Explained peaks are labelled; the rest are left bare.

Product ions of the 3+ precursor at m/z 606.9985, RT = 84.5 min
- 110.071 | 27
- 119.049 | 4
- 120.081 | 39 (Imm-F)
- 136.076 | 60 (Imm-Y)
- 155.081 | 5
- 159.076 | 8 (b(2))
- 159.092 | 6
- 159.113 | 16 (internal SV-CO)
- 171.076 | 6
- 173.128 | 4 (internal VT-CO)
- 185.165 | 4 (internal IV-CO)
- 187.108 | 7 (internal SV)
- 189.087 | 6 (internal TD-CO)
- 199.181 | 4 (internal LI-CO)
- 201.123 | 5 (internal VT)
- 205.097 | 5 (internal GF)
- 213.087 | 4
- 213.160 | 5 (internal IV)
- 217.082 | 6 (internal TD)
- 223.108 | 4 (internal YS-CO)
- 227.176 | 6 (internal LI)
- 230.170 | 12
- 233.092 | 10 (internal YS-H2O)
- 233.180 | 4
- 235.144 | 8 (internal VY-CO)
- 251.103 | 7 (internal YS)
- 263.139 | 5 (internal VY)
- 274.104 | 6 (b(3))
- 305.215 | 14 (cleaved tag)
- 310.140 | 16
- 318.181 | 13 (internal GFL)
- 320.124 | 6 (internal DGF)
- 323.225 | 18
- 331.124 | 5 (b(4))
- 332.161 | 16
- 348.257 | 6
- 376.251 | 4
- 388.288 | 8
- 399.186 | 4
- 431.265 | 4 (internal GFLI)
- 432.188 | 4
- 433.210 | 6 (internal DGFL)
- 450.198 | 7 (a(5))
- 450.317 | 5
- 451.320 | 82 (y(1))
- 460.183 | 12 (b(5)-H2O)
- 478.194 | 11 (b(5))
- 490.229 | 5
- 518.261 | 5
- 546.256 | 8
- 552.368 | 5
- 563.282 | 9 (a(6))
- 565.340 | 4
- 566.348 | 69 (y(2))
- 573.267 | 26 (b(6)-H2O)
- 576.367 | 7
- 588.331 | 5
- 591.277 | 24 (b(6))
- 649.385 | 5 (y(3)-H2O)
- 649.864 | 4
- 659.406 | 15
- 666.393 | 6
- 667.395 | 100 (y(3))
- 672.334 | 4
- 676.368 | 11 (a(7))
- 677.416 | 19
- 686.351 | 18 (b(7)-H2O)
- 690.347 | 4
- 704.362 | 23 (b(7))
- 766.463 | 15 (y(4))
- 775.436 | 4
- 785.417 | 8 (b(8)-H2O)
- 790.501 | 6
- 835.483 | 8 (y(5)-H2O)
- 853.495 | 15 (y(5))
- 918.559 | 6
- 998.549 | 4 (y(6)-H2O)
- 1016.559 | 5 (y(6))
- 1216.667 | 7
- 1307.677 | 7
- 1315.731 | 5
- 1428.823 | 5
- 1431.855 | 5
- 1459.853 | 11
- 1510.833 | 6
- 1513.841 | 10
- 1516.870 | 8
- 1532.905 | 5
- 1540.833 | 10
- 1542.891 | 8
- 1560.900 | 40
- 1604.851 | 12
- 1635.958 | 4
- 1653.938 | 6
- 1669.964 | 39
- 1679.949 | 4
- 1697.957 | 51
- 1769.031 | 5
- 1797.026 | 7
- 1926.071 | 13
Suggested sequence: TGDGFLIVYSVTDK[+304.2071], almost certain, 99%
Modified residues: a TMTpro tag on K14 | Chemical formula: C77[13C]7H132N16[15N]2O26 | Monoisotopic mass: 1817.9736 Da | Precursor error: +0.1 ppm | Explained intensity: 58% | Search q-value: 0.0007 | Protein's organism: Rattus norvegicus

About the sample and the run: This one is from Rattus norvegicus. Conditions of this sample: material: hippocampus; time: young adult (8 weeks old at start); tmt mix: ethanol gavage and water gavage rats; fraction: 23. Enzymatic digestion was performed using trypsin. The instrument used was Q Exactive HF.